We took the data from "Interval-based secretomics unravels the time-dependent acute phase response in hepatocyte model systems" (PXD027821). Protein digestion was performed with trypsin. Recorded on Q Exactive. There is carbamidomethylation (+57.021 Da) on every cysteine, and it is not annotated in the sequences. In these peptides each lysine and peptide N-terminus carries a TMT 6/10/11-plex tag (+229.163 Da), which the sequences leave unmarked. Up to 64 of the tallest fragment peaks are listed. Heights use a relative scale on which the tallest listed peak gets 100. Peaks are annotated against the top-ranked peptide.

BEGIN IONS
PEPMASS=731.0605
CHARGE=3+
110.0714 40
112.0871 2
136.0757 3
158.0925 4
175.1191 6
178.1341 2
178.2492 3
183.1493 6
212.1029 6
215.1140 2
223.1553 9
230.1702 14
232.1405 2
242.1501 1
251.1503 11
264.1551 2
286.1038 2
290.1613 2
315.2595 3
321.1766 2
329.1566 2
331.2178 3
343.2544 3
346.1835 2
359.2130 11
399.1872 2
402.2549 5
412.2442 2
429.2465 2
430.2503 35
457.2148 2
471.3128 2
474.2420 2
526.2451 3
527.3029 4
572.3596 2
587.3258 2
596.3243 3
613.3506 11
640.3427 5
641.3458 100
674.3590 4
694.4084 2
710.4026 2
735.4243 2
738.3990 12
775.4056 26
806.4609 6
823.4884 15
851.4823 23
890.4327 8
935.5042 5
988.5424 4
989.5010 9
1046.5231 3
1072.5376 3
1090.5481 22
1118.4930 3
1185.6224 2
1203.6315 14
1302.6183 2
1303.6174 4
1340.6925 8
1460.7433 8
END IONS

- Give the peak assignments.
  641.3458 [b4] | 110.0714 [immonium H] | 430.2503 [b2] | 775.4056 [y7] | 851.4823 [b6] | 1090.5481 [y10] | 823.4884 [a6] | 230.1702 [cleaved tag] | 1203.6315 [y11] | 738.3990 [b5] | 359.2130 [b1] | 251.1503 [int(IH)] | 613.3506 [a4] | 989.5010 [y9] | 223.1553 [int(IH-CO)] | 890.4327 [y8] | 1340.6925 [y12] | 212.1029 [int(PN)] | 175.1191 [y1] | 402.2549 [a2] | 988.5424 [b7] | 527.3029 [b3] | 158.0925 [y1-NH3] | 674.3590 [y6] | 331.2178 [a1] | 1072.5376 [y10-H2O] | 232.1405 [y2] | 329.1566 [y3-NH3] | 587.3258 [y5] | 215.1140 [y2-NH3] | 474.2420 [y4] | 112.0871 [immonium R-NH3] | 412.2442 [b2-H2O] | 1185.6224 [y11-H2O] | 457.2148 [y4-NH3] | 346.1835 [y3] | 710.4026 [a5] | 242.1501 [int(LQ)]

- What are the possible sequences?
  EAPNPIHLTVDTSLQNGR
Match probability: 99%

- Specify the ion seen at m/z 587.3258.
  For m/z 587.3258, the assignment is y5: the last 5 residues (LQNGR), charge 1+.

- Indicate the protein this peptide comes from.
  Eukaryotic translation initiation factor 3 subunit F (EIF3F, O00303), residues 193 to 210.

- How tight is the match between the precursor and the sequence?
  Calculated m/z 731.0605 implies an error of 0.0 ppm.

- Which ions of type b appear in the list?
  b1, b2, b3, b4, b5, b6 and b7.